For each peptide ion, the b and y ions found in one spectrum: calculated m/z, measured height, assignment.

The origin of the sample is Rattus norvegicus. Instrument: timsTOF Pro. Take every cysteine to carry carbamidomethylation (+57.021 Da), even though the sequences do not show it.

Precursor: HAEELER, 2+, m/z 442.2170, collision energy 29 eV
209.103 <117> [b2+]
304.162 <78> [y2+]
338.146 <109> [b3+]
417.246 <152> [y3+]
467.188 <104> [b4+]
546.288 <199> [y4+]
580.273 <72> [b5+]
675.331 <395> [y5+]
709.315 <102> [b6+]
746.368 <999> [y6+]

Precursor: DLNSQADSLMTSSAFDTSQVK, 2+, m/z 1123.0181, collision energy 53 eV
229.118 <360> [b2+]
246.181 <360> [y2+]
343.161 <311> [b3+]
374.240 <322> [y3+]
430.193 <475> [b4+]
461.272 <524> [y4+]
558.252 <306> [b5+]
562.320 <399> [y5+]
629.289 <999> [b6+]
677.346 <606> [y6+]
744.316 <437> [b7+]
824.415 <792> [y7+]
831.348 <562> [b8+]
895.452 <590> [y8+]
944.432 <497> [b9+]
982.484 <339> [y9+]
1069.516 <442> [y10+]
1075.472 <328> [b10+]
1170.564 <874> [y11+]
1176.520 <459> [b11+]
1263.552 <197> [b12+]
1301.604 <464> [y12+]
1414.688 <306> [y13+]
1501.720 <147> [y14+]
1616.747 <366> [y15+]
1683.717 <491> [b16+]
1687.784 <339> [y16+]

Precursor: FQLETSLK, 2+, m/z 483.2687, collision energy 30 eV
260.197 <34> [y2+]
276.134 <111> [b2+]
347.229 <141> [y3+]
389.218 <37> [b3+]
448.277 <195> [y4+]
518.261 <30> [b4+]
577.319 <216> [y5+]
619.309 <48> [b5+]
690.403 <999> [y6+]
706.341 <39> [b6+]
818.462 <210> [y7+]

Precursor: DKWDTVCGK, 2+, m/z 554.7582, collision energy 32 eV
364.165 <484> [y3+]
430.208 <734> [b3+]
463.233 <212> [y4+]
564.281 <999> [y5+]
679.308 <991> [y6+]
745.352 <371> [b6+]
865.387 <689> [y7+]
993.482 <500> [y8+]

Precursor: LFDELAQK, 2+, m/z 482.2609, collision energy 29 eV
275.171 <462> [y2+]
346.208 <748> [y3+]
376.187 <394> [b3+]
459.293 <333> [y4+]
505.229 <380> [b4+]
588.335 <143> [y5+]
703.362 <999> [y6+]
850.430 <605> [y7+]

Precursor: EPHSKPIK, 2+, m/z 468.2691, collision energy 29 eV
364.162 <999> [b3+]
485.345 <601> [y4+]
572.377 <999> [y5+]
579.289 <699> [b5+]
676.341 <795> [b6+]
709.436 <407> [y6+]
789.425 <601> [b7+]
806.488 <87> [y7+]

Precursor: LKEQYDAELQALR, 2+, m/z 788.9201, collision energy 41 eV
242.186 <784> [b2+]
359.240 <454> [y3+]
371.229 <826> [b3+]
487.299 <512> [y4+]
499.287 <999> [b4+]
600.383 <149> [y5+]
729.425 <264> [y6+]
777.378 <545> [b6+]
800.462 <396> [y7+]
848.415 <503> [b7+]
915.489 <660> [y8+]
977.457 <314> [b8+]
1078.553 <495> [y9+]
1206.611 <751> [y10+]
1335.654 <322> [y11+]

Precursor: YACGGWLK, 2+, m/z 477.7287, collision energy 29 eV
235.108 <150> [b2+]
260.197 <175> [y2+]
446.276 <246> [y3+]
503.298 <119> [y4+]
560.319 <242> [y5+]
695.261 <140> [b6+]
720.350 <999> [y6+]
791.387 <628> [y7+]
808.345 <108> [b7+]

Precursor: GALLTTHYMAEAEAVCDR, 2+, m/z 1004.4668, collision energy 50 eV
450.177 <480> [y3+]
620.282 <480> [y5+]
694.388 <451> [b7+]
820.362 <509> [y7+]
857.452 <999> [b8+]
949.404 <701> [y8+]
988.492 <663> [b9+]
1020.441 <605> [y9+]
1151.482 <288> [y10+]
1314.545 <86> [y11+]
1451.604 <259> [y12+]